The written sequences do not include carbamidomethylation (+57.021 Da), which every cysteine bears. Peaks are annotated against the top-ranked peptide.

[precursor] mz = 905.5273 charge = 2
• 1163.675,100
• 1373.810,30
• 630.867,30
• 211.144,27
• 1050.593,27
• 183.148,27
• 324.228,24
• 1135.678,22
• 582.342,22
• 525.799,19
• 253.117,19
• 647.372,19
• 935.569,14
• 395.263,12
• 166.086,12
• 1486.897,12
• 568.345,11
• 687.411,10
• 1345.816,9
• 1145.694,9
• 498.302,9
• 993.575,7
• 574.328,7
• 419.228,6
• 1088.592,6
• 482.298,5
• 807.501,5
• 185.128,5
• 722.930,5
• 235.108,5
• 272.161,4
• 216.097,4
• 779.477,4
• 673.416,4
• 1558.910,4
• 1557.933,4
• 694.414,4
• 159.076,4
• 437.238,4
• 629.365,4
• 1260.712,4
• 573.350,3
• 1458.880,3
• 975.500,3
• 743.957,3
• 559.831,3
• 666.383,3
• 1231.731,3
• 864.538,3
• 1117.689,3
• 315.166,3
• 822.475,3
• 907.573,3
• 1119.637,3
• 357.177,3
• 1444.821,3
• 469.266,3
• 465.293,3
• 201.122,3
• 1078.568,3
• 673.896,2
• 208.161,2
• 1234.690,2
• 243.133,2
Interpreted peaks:
  166.086 y(1)
  253.117 y(2)
  437.238 y(4)
  647.372 y(6)
  498.302 b(4)
  807.501 b(7)
  864.538 b(8)
  993.575 b(9)
  1050.593 b(10)
  525.799 b(10) 2+
  1163.675 b(11)
  582.342 b(11) 2+
  630.867 b(12) 2+
  1373.810 b(13)
  687.411 b(13) 2+
  1486.897 b(14)
  743.957 b(14) 2+
  1557.933 b(15)
  779.477 b(15) 2+
  235.108 y(2)-H2O
  419.228 y(4)-H2O
  629.365 y(6)-H2O
  201.122 a(2)
  1135.678 a(11)
  1345.816 a(13)
  159.076 int(AS)
  183.148 int(LP-CO)
  185.128 int(LA)
  211.144 int(LP)
  272.161 int(LAS)
  324.228 int(LPI)
  357.177 int(LGEG)
  395.263 int(PILA)
  482.298 int(PILAS)
ID: IDLRPVLGEGLPILASF
Certainty: near certain
Mods: none; Formula: C85H140N20O23; Bonds covered: 11 of 16; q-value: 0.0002; Precursor neutral mass: 1809.040 Da; Cleavage: one end was not made by the enzyme; Order not fixed by the main ion series: I1-R4, P5-L7

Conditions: Source organism: Cricetulus griseus. Sample details: strain: CHO-K1 (monoclonal antibody producing); material: cells; medium: SFM-II; treatment: temperature shift to 31 °C. The peptides result from digestion with trypsin. Spectra were recorded on Orbitrap Eclipse using HCD fragmentation.